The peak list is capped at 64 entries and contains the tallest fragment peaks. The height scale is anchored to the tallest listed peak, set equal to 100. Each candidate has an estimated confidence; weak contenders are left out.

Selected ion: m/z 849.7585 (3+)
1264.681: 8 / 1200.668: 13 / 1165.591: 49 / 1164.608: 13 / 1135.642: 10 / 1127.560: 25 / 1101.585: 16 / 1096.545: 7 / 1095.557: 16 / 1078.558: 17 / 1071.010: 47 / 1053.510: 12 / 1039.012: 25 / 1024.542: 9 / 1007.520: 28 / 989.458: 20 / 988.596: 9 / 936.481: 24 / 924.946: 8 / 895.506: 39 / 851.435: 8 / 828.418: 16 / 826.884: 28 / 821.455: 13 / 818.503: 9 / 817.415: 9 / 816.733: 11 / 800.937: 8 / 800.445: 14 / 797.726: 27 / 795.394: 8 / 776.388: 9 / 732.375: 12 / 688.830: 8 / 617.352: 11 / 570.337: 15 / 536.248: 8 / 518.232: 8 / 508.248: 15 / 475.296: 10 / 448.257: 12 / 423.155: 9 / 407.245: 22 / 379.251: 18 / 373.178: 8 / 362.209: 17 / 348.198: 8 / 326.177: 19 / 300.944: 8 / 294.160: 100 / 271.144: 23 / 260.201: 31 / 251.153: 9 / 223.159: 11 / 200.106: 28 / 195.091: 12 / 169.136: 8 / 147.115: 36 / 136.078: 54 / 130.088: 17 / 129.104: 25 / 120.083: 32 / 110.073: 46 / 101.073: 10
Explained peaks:
* 147.12 = y1 +K
* 260.20 = y2 +I
* 570.34 = y4 +YF
* 895.51 = y7 +PVE
* 448.26 = y7²⁺
* 1024.54 = y8 +E
* 1071.01 = y17²⁺
* 1127.56 = y18²⁺ +I
* 797.73 = y19³⁺ +H
* 816.73 = y20³⁺ +G
* 294.16 = b3 +VGH
* 407.25 = b4 +I
* 688.83 = b12²⁺
* 826.88 = b14²⁺ +FE
* 924.95 = b16²⁺ +PV
* 130.09 = y1-NH3
* 1007.52 = y8-NH3
* 1039.01 = y17-CH4SO²⁺
* 1095.56 = y18-CH4SO²⁺
* 129.10 = a2
* 379.25 = a4
* 195.09 = int(GH)
* 223.16 = int(HI-CO)
* 251.15 = int(HI)
* 326.18 = int(EPV)
* 110.07 = imm H
* 120.08 = imm F
* 136.08 = imm Y
Interpretation: VGHIGM[Oxidation]YRDETTFEPVEYFIK 90%
Modifications: oxidation on M6; Calculated monoisotopic mass: 2546.2152 Da; Mass error: +15.1 ppm; Matched intensity: 61%; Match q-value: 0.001; Taxon: Brochothrix thermosphacta

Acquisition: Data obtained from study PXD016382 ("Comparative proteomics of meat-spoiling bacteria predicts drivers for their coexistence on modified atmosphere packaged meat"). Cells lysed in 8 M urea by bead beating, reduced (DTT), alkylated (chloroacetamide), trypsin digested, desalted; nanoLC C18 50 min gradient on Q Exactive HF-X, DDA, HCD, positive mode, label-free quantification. Conditions of this sample: material: bacterial cells; medium: meat simulation medium; time: exponential growth phase. For digestion, trypsin was used. Acquisition: HCD on Q Exactive HF-X.